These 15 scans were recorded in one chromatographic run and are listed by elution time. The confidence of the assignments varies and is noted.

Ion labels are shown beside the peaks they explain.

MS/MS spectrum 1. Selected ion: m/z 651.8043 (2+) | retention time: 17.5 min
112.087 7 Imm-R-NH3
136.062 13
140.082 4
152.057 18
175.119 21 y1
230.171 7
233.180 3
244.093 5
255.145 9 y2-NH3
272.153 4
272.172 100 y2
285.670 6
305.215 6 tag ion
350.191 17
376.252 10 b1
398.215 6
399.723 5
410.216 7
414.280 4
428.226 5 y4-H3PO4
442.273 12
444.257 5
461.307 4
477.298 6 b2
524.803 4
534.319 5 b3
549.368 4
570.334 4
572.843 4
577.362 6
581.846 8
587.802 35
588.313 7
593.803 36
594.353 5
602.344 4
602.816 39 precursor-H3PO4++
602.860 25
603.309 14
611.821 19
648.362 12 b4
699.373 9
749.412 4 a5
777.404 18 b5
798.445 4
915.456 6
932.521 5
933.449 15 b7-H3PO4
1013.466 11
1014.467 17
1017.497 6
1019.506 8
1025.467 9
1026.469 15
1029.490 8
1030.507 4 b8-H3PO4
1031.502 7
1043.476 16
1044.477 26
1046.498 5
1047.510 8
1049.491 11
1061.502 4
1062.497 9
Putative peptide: [+304.2071]-ATGNESS[+79.9663]PR
Est. probability: 95%
Molecular formula: C43[13C]7H85N14[15N]2O22P | Error: +0.2 ppm

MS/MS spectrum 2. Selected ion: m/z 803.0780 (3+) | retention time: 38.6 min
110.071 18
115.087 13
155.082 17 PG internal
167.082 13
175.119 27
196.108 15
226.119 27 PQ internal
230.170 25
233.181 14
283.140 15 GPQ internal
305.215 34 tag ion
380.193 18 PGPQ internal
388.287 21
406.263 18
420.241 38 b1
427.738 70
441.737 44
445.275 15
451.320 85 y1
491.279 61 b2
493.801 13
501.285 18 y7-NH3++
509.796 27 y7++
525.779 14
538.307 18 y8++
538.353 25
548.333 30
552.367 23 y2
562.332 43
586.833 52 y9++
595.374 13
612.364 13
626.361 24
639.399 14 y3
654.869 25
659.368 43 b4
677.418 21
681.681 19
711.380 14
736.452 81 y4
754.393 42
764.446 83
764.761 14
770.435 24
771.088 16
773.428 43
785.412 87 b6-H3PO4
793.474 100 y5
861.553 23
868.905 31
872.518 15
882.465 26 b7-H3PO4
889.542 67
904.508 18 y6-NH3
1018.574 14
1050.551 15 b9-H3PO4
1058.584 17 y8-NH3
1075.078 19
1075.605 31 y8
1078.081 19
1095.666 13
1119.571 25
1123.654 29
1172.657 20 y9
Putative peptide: [+304.2071]-DAPAGS[+79.9663]PPASPGPQGPSTK[+304.2071]
Est. probability: 99%
Molecular formula: C89[13C]14H166N23[15N]4O36P | Error: +1.8 ppm

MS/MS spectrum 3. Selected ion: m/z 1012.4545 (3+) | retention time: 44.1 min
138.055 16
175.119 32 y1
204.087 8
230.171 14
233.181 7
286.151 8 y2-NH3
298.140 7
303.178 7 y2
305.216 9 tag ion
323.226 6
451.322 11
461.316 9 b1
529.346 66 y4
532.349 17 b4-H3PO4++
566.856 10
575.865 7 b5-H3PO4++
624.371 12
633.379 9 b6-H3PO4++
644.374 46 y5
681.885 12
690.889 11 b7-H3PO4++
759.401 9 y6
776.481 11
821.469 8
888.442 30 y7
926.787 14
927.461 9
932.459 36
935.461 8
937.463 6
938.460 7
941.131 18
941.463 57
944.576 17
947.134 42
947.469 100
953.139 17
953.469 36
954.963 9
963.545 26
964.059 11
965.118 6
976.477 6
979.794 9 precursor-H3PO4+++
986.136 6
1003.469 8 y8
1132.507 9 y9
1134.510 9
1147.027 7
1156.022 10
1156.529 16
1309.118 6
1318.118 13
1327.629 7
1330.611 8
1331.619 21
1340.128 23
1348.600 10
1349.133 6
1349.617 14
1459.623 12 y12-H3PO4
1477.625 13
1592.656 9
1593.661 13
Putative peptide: [+304.2071]-RK[+304.2071]TS[+79.9663]SDDES[+79.9663]EEDEDDLLQR
Est. probability: 70%
Not ruled out: [+304.2071]-RK[+304.2071]T[+79.9663]SSDDES[+79.9663]EEDEDDLLQR (20%); [+304.2071]-RK[+304.2071]TSS[+79.9663]DDES[+79.9663]EEDEDDLLQR (5%)
Positional isomers that this scan does not fully resolve.

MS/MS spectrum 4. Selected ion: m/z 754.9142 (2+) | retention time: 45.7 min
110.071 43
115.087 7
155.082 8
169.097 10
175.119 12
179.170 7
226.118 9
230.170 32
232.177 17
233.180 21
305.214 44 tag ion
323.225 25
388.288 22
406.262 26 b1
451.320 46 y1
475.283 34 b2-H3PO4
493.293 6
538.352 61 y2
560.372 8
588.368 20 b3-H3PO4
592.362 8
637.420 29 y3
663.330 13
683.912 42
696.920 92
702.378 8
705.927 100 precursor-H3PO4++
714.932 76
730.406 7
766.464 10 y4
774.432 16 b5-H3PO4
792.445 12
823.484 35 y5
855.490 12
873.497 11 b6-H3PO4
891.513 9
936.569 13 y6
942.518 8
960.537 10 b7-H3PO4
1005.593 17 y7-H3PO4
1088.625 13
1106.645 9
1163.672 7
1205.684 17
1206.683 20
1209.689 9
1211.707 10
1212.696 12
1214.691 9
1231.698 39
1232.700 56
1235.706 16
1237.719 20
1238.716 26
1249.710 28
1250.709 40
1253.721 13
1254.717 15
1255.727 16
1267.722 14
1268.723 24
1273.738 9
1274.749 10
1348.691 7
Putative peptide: [+304.2071]-TS[+79.9663]LGEVSK[+304.2071]
Est. probability: 99%
Molecular formula: C50[13C]14H112N11[15N]4O23P | Error: -0.4 ppm

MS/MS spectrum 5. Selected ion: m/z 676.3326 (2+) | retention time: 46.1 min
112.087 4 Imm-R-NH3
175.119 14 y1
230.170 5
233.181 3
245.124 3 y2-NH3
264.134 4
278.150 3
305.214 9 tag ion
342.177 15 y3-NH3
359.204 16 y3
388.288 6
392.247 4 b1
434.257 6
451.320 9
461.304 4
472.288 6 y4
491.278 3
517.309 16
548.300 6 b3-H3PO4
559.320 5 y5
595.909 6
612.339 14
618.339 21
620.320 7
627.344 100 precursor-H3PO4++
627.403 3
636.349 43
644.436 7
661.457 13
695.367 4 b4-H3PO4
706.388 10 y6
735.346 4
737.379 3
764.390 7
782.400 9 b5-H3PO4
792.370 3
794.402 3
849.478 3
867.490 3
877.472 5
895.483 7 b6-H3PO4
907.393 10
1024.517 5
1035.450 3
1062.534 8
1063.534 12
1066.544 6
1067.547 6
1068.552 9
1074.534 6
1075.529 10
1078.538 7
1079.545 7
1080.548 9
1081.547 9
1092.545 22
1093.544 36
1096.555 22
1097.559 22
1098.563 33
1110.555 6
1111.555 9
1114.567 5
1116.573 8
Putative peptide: [+304.2071]-SSS[+79.9663]FSLPSR
Est. probability: 55%
Not ruled out: [+304.2071]-SS[+79.9663]SFSLPSR (40%)
Positional isomers that this scan does not fully resolve.

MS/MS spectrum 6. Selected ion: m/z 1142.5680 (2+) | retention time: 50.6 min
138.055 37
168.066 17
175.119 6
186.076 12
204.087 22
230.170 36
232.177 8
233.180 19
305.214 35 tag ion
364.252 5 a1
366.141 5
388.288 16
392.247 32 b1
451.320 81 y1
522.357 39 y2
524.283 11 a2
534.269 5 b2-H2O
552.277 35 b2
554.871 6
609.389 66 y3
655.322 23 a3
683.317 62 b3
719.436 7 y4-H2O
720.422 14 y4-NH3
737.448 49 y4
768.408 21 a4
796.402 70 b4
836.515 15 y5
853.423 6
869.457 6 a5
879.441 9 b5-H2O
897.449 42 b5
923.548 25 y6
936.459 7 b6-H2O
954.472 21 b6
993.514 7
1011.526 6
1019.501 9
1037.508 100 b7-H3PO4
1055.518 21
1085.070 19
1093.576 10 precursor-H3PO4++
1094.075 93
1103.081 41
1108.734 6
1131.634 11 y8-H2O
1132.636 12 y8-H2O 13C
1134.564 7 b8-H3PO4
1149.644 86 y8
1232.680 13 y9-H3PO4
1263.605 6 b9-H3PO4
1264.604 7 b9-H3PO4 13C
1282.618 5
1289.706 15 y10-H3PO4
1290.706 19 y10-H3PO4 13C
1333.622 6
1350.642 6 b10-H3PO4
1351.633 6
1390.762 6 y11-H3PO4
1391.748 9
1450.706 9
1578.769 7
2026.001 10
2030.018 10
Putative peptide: [+304.2071]-SC[+57.0215]MLTGT[+79.9663]PESVQSAK[+304.2071]
Est. probability: 99%
Molecular formula: C80[13C]14H161N20[15N]4O34PS2 | Error: +3.4 ppm

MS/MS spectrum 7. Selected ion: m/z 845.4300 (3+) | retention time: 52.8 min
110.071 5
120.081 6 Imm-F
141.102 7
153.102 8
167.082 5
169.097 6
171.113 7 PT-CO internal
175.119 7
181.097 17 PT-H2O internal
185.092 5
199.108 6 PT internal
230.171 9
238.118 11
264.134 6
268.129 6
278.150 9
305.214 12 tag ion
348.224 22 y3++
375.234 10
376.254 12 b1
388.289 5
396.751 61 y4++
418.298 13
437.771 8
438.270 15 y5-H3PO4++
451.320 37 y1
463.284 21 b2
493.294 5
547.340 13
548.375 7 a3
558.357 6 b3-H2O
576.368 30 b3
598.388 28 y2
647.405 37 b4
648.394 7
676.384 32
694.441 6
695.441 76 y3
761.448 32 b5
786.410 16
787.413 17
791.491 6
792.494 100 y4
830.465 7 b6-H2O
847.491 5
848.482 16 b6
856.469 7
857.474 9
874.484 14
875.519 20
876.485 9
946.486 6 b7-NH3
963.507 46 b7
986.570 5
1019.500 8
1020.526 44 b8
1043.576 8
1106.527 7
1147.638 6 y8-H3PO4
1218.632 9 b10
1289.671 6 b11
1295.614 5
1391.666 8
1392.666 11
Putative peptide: [+304.2071]-ASIANSDGPTAGSQT[+79.9663]PPFK[+304.2071]
Est. probability: 95%
Molecular formula: C95[13C]14H175N24[15N]4O38P | Error: -1.1 ppm

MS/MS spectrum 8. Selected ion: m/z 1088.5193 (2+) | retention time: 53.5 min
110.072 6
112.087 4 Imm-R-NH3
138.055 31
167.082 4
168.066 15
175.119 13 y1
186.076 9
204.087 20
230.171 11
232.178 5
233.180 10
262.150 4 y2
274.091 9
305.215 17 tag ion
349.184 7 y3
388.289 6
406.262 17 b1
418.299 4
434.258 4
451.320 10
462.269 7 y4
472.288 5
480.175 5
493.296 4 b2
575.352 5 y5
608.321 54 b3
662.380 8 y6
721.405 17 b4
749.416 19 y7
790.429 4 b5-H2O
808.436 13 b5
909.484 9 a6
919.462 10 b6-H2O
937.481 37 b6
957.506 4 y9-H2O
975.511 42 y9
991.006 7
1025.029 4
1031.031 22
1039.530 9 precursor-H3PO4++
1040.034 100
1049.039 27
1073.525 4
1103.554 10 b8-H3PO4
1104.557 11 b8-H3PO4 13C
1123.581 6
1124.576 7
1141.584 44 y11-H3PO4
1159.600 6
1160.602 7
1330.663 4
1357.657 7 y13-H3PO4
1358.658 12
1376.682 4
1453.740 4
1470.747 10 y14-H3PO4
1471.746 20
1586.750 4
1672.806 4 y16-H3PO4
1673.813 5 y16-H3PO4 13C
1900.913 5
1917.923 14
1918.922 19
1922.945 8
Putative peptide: [+304.2071]-TSDISEPS[+79.9663]PESSILSSR
Est. probability: 99%
Molecular formula: C81[13C]7H148N21[15N]2O38P | Error: -1.3 ppm

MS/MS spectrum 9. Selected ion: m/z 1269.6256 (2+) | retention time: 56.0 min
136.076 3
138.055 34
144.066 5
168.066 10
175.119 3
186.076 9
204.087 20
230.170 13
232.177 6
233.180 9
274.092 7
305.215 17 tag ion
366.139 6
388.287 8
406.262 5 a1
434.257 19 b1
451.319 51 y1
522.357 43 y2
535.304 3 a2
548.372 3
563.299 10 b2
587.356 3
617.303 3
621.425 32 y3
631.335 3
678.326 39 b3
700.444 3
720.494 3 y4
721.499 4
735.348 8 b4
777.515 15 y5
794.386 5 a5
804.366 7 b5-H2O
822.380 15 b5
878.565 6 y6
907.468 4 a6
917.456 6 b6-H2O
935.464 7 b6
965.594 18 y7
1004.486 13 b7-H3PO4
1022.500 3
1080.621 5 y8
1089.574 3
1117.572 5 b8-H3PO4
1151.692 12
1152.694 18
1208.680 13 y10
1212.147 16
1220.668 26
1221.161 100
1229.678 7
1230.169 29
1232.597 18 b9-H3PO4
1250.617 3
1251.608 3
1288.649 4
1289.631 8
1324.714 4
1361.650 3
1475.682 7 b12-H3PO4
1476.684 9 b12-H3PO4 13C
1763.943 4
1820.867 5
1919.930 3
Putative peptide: [+304.2071]-EEDGSLS[+79.9663]LDGADSTGVVAK[+304.2071]
Est. probability: 99%
Molecular formula: C91[13C]14H175N22[15N]4O43P | Error: -1.1 ppm

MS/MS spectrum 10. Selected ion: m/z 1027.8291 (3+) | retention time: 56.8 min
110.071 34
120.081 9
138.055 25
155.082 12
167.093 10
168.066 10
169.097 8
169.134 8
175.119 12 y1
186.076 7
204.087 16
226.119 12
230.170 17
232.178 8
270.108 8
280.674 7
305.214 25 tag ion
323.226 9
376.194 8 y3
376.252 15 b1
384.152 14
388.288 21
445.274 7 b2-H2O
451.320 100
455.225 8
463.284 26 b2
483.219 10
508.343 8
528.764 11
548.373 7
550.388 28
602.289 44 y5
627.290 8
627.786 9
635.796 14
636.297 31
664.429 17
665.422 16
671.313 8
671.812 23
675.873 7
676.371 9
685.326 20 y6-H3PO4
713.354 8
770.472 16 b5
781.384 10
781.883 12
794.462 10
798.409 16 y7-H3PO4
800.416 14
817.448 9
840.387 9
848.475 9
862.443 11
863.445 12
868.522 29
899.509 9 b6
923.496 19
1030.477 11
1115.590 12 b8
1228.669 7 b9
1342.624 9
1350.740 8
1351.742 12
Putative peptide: [+304.2071]-ASPPIETDLQNQAC[+57.0215]QEVLT[+79.9663]PENSR
Est. probability: 90%
Molecular formula: C119[13C]7H207N34[15N]2O49PS | Error: +6.8 ppm

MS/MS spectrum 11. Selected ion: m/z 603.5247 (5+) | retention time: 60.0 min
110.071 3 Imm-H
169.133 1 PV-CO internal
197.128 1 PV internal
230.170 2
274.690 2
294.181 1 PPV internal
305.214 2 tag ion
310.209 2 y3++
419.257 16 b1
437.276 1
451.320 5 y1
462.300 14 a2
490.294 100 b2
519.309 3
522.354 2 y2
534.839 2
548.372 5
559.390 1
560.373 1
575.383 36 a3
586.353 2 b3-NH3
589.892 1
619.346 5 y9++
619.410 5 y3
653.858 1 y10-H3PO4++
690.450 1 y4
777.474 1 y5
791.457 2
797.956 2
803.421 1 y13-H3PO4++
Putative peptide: [+304.2071]-NALPPVLTTVNGQS[+79.9663]PPEHSAPAK[+304.2071]
Est. probability: 90%
Molecular formula: C118[13C]14H216N31[15N]4O42P | Error: -2.0 ppm

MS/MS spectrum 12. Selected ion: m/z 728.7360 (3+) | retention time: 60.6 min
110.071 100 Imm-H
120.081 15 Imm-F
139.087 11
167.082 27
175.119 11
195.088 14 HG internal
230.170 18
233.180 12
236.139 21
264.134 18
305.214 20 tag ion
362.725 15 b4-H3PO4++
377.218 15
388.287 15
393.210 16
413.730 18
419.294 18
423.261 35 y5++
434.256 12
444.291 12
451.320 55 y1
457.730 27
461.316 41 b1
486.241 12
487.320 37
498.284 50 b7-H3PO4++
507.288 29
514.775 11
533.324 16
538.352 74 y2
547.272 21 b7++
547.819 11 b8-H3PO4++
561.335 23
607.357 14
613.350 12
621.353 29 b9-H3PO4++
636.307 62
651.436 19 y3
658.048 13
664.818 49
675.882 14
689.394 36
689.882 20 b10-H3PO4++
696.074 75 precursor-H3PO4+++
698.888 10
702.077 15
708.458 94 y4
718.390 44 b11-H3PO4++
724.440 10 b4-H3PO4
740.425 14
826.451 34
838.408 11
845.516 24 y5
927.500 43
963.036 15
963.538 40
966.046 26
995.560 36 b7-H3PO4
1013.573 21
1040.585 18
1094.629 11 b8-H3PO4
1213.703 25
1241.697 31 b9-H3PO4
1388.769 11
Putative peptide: [+304.2071]-RPPS[+79.9663]VGDVFHGISK[+304.2071]
Est. probability: 99%
Molecular formula: C83[13C]14H157N22[15N]4O28P | Error: +5.1 ppm

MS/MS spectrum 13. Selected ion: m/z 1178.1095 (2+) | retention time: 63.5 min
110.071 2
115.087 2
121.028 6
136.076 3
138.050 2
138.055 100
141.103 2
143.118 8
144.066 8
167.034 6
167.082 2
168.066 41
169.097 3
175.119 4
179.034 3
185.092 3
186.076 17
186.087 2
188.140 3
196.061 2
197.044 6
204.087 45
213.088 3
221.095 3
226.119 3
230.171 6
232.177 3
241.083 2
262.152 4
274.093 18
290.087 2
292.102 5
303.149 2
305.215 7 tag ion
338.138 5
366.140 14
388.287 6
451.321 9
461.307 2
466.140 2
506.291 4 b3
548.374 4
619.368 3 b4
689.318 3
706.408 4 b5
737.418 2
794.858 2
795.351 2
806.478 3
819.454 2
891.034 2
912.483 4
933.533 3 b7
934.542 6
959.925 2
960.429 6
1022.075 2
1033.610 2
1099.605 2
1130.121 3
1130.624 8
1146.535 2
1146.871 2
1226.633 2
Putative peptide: [+304.2071]-GGSISVQVNSIK[+304.2071]FDS[+79.9663]E
Est. probability: 45%
Not ruled out: [+304.2071]-GGSISVQVNS[+79.9663]IK[+304.2071]FDSE (40%)
Positional isomers that this scan does not fully resolve.

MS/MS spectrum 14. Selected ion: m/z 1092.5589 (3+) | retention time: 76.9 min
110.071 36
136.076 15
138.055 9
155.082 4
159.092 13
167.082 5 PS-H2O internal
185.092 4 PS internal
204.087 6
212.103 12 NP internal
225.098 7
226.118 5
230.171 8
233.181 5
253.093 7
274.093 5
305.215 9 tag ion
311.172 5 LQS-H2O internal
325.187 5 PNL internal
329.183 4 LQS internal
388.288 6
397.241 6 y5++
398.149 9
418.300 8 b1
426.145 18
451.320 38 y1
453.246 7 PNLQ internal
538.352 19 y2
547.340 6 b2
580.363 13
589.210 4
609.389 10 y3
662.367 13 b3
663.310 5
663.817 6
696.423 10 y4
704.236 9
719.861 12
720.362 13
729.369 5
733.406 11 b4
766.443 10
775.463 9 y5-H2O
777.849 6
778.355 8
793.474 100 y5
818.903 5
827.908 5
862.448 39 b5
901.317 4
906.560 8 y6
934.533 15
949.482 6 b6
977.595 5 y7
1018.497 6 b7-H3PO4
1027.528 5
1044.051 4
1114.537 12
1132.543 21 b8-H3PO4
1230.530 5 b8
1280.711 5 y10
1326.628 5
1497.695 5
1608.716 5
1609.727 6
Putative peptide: [+304.2071]-LEDAESS[+79.9663]NPNLQSLLSTDALPSASK[+304.2071]
Est. probability: 95%
Molecular formula: C124[13C]14H230N31[15N]4O53P | Error: +2.5 ppm

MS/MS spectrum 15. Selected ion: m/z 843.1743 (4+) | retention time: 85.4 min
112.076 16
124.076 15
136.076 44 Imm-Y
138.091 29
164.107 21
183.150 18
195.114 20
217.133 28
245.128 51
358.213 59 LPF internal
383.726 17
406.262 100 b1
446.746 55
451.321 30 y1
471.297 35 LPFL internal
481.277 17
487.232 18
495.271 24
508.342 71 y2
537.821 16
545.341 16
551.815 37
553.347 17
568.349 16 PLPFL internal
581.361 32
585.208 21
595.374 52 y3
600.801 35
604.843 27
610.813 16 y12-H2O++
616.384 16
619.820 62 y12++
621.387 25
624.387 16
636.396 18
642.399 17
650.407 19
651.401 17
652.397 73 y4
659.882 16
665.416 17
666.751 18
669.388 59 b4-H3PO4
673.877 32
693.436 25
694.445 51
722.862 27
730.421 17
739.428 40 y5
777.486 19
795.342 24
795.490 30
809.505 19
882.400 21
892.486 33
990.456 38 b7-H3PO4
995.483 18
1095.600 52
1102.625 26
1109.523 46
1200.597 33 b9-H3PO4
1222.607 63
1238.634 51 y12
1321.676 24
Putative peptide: [+304.2071]-TPPS[+79.9663]PGS[+79.9663]PLPFLLLSYPSGGGGSSGSGK[+304.2071]
Est. probability: 90%
Molecular formula: C133[13C]14H233N31[15N]4O50P2 | Error: +2.6 ppm
Likely interfering peptide: [+304.2071]-IYLTADNLVLNLQDESFTR, charge 3, m/z 843.79; its peaks: 581.361 (b2) | 694.445 (b3) | 795.490 (b4) | 882.400 (y7) | 995.483 (y8) | 1095.600 (b7) | 1109.523 (y9) | 1222.607 (y10) | 1321.676 (y11)

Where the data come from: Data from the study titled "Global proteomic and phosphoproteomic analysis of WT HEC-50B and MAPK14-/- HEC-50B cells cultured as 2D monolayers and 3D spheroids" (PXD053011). Origin (species): Homo sapiens. Sample details: strain: HEC-50B; material: cells; time: 12 days culture; extract: phosphopeptides (Fe-NTA enrichment); mixed conditions: wild type and MAPK14 knockout, 2D monolayer and 3D spheroid; fraction: 4. Proteins were cut into peptides with trypsin. Mass spectrometer Orbitrap Exploris 480, fragmentation HCD.